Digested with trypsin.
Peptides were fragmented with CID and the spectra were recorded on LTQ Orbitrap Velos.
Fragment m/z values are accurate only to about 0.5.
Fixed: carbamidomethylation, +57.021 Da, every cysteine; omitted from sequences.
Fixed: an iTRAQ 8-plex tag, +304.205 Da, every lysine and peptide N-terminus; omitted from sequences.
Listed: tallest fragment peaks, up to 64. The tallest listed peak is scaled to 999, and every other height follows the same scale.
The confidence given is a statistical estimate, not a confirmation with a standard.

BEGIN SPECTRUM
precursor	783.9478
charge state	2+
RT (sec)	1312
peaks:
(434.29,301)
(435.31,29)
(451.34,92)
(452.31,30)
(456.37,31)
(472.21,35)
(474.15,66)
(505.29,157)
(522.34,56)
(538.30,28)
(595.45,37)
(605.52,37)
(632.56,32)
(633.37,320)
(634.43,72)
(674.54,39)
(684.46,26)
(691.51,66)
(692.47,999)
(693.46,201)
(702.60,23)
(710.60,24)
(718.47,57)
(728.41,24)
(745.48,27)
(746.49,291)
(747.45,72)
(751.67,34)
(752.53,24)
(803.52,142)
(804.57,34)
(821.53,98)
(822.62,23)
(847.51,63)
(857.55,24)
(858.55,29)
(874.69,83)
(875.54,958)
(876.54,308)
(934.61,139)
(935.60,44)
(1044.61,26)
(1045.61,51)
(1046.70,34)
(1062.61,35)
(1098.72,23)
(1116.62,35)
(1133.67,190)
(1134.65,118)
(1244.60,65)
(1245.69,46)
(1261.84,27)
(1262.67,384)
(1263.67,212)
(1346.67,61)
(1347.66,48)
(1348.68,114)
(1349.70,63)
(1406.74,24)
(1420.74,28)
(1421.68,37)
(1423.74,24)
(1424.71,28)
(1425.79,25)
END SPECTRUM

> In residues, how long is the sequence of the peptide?
It has 9 residues.

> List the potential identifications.
EAQLEPGSK (very strong, 99%)

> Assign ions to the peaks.
451.34 -> y1 | 538.30 -> y2 | 595.45 -> y3 | 692.47 -> y4 | 821.53 -> y5 | 934.61 -> y6 | 1062.61 -> y7 | 1133.67 -> y8 | 434.29 -> b1 | 505.29 -> b2 | 633.37 -> b3 | 746.49 -> b4 | 875.54 -> b5 | 674.54 -> y4-H2O | 803.52 -> y5-H2O | 1044.61 -> y7-H2O | 1045.61 -> y7-NH3 | 728.41 -> b4-H2O | 857.55 -> b5-H2O | 858.55 -> b5-NH3 | 605.52 -> a3 | 718.47 -> a4 | 847.51 -> a5 | 435.31 -> b1 M+1 | 452.31 -> y1 M+1 | 634.43 -> b3 M+1 | 693.46 -> y4 M+1 | 747.45 -> b4 M+1 | 822.62 -> y5 M+1 | 876.54 -> b5 M+1 | 935.60 -> y6 M+1 | 1046.70 -> y7-NH3 M+1 | 1134.65 -> y8 M+1

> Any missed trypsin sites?
Zero.

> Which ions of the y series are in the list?
y1, y2, y3, y4, y5, y6, y7 and y8.

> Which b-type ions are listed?
b1, b2, b3, b4 and b5.